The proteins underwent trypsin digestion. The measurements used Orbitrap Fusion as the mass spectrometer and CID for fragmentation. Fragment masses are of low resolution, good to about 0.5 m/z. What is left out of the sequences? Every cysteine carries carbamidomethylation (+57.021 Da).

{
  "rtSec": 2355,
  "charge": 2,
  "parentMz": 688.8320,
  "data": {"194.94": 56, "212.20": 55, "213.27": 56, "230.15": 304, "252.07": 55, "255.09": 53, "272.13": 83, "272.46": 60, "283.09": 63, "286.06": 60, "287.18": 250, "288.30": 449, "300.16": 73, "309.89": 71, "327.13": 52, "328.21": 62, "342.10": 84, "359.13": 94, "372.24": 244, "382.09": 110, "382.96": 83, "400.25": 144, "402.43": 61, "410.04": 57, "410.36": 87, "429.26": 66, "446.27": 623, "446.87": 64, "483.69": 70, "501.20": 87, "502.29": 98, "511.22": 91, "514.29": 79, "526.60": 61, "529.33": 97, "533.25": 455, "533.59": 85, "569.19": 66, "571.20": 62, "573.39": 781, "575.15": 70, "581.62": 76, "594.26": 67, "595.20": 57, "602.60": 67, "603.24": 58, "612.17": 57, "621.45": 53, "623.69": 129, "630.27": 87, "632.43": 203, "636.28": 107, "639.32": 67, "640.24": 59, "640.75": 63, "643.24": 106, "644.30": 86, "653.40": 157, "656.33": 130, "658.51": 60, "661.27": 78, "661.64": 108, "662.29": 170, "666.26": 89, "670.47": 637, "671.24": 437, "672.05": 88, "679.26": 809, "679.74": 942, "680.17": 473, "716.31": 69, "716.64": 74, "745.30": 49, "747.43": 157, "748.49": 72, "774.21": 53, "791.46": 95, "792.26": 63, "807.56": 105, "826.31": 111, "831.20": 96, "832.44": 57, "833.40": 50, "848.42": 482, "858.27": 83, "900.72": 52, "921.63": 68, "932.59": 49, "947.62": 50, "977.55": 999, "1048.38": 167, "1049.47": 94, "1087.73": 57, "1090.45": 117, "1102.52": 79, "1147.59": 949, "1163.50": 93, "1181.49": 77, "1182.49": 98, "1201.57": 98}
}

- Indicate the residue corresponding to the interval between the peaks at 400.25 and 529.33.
  The difference is 129.08, which corresponds to glutamate (E), residue mass 129.04.

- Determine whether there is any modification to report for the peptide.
  The answer is no.

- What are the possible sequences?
  * TQGIETDVSSSPR (0.99)

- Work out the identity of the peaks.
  {"272.13": "y2", "359.13": "y3", "446.27": "y4", "533.25": "y5", "632.43": "y6", "747.43": "y7", "848.42": "y8", "977.55": "y9", "1090.45": "y10", "1147.59": "y11", "230.15": "b2", "287.18": "b3", "400.25": "b4", "529.33": "b5", "630.27": "b6", "745.30": "b7", "255.09": "y2-NH3", "429.26": "y4-NH3", "212.20": "b2-H2O", "213.27": "b2-NH3", "511.22": "b5-H2O", "372.24": "a4", "679.74": "parent-H2O++", "748.49": "y7 isotope"}